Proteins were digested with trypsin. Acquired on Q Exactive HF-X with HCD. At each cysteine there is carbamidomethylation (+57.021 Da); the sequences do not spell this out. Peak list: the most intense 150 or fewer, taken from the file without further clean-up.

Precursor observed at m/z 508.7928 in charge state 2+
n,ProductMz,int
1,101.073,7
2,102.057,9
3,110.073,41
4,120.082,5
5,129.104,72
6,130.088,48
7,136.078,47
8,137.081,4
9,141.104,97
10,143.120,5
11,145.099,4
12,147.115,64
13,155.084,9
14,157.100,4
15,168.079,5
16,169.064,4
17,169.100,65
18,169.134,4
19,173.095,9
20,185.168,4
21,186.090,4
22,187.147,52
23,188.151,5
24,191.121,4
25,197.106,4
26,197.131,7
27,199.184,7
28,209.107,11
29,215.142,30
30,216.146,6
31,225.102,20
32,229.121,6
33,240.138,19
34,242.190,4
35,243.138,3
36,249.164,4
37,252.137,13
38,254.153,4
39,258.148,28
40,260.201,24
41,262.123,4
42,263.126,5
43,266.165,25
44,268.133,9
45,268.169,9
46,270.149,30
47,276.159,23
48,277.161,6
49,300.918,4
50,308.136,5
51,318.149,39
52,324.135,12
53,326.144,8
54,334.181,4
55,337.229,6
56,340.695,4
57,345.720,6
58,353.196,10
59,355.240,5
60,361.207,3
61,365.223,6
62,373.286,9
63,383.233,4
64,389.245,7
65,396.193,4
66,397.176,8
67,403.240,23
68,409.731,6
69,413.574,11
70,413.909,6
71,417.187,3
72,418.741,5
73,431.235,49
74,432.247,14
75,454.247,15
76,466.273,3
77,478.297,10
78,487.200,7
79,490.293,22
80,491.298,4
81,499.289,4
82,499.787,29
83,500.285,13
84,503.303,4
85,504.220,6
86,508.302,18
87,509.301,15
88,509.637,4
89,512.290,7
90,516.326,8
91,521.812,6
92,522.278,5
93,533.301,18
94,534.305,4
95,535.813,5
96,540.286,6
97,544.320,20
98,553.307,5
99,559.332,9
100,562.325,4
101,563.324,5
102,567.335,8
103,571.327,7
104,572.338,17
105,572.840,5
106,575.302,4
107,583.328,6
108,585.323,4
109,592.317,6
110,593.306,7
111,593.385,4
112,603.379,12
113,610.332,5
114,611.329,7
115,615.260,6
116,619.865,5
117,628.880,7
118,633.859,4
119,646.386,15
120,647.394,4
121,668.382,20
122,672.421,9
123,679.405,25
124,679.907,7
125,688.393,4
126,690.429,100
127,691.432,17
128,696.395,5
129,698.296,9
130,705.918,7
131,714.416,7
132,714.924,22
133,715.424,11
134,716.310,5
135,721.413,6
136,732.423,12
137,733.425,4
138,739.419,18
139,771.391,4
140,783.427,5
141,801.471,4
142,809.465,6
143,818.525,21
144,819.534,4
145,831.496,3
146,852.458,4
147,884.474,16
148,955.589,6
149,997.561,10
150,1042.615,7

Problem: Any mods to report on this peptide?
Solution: No, none to report.

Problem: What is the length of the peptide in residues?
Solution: 9 residues in total.

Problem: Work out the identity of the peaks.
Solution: 147.115 [y1], 276.159 [y2], 389.245 [y3], 490.293 [y4], 603.379 [y5], 732.423 [y6], 831.496 [y7], 186.090 [b2], 129.104 [y1-H2O], 130.088 [y1-NH3], 258.148 [y2-H2O], 714.416 [y6-H2O], 168.079 [b2-H2O], 169.064 [b2-NH3], 268.133 [b3-NH3], 396.193 [b4-H2O], 397.176 [b4-NH3], 610.332 [b6-H2O], 852.458 [b8-H2O], 101.073 [a1], 499.787 [parent-H2O++], 102.057 [imm(E)], 277.161 [y2 13C], 491.298 [y4 13C], 500.285 [parent-H2O++ 13C], 733.425 [y6 13C]

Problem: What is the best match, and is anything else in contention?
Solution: QGVEITIEK
Probability correct: 99%

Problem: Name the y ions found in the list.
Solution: y1, y2, y3, y4, y5, y6 and y7.

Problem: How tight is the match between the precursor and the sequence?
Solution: m/z calculated: 508.7848. Resulting error: +15.8 ppm.

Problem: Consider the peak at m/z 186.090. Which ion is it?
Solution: Ion b2 is the peak at m/z 186.090: the first 2 residues (QG), charge 1+.